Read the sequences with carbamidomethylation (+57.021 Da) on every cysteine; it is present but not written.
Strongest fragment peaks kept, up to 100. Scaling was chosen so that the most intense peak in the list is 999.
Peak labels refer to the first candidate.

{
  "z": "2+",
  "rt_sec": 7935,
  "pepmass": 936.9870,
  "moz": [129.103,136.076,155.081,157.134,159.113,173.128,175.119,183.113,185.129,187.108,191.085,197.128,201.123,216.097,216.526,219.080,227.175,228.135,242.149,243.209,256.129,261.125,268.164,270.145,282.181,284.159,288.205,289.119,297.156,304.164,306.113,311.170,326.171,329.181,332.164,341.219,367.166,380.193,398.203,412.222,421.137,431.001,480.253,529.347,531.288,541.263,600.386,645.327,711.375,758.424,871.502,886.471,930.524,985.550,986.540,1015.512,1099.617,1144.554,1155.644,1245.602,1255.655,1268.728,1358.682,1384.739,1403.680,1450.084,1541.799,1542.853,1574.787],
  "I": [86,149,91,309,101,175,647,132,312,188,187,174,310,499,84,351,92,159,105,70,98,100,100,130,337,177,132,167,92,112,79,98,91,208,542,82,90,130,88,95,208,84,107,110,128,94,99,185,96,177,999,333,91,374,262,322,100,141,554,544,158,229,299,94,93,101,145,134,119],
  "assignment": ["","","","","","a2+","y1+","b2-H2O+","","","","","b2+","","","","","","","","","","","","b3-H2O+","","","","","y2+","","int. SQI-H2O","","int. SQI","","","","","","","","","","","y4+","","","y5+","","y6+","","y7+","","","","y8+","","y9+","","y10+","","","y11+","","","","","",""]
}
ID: LSVSQITEEQLNNLER (99%)
Theoretical neutral mass: 1871.9589 Da
Mass error: +0.3 ppm
Cleavages seen: 11 of 15
Source protein: GntR-family transcriptional regulator (PMI0404, B4EUY5)
Position in protein: 89-104
Species: Proteus mirabilis
Precursor neutral mass: 1871.959 Da
Probable second peptide in the scan: AIM(ox)ASDLGLNPSSAGAIIR/2 at m/z 937.00, with b2+ 185.13, b3+ 332.16, y5+ 529.35, y9+ 871.50, y12+ 1155.64, y13+ 1268.73

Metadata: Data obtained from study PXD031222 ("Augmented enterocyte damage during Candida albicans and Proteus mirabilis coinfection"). Organisms in this study: Candida albicans and Proteus mirabilis HI4320. Sample conditions: strain: HI4320; medium: KBM cell culture medium; treatment: none (unconditioned medium); time: 5 h. enzyme=trypsin. The experiment used Q Exactive HF as its mass spectrometer.